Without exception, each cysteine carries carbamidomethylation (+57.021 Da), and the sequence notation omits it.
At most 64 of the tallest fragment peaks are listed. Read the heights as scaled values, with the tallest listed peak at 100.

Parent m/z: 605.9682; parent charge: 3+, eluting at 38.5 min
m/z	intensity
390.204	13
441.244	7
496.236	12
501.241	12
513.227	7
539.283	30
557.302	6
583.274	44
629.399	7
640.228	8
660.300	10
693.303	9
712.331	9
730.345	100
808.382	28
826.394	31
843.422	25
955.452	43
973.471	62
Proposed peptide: EALKDPGDFLFSDFSK (confidence 0.90)
PTMs: none
Chemical formula: C84H122N18O27
Intensity explained: 84%
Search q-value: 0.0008
Peak labels:
496.24	y4
539.28	b5-H2O
557.30	b5
583.27	y5
712.33	y6-H2O
730.35	y6
808.38	b8-H2O
826.39	b8
843.42	y7
955.45	b9-H2O
973.47	b9

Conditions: The origin of the sample is Arabidopsis thaliana. Sample details: material: rosette leaf, StrepTactin affinity eluate. Digestion was done with trypsin. The mass spectrometer used for acquisition was Q Exactive.